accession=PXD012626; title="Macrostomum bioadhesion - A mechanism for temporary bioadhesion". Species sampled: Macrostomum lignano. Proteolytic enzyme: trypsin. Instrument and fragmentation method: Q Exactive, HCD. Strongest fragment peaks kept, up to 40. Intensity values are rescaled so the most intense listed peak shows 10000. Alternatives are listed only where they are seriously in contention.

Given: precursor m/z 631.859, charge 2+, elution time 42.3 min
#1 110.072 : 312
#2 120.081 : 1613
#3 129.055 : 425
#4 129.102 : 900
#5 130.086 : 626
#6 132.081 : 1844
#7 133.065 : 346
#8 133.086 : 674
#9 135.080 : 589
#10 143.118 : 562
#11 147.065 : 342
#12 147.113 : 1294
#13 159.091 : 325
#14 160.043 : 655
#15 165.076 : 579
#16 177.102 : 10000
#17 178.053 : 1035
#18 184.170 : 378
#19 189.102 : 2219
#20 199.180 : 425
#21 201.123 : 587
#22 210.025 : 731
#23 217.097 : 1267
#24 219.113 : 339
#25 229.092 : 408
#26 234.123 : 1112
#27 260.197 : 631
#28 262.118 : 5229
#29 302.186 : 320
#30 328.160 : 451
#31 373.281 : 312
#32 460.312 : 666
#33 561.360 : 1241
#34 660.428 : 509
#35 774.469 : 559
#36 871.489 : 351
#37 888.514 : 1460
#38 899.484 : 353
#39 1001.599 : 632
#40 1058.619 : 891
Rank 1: [+57.0215]-FGINNVTSLIK - 85%
Monoisotopic mass: 1261.7030 Da; Intensity explained: 68%; Backbone bonds with an ion: 10 of 10; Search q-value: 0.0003; Observed mass: 1261.703 Da
Fragment matches:
y1 +K	147.11
y2 +I	260.20
y3 +L	373.28
y4 +S	460.31
y5 +T	561.36
y6 +V	660.43
y7 +N	774.47
y8 +N	888.51
y9 +I	1001.60
y10 +G	1058.62
b2 +[+57.0215]-FG	262.12
y1-18	129.10
y1-17	130.09
y8-17	871.49
a1	177.10
a2	234.12
VT internal	201.12
NN internal	229.09
NNV internal	328.16
imm. F	120.08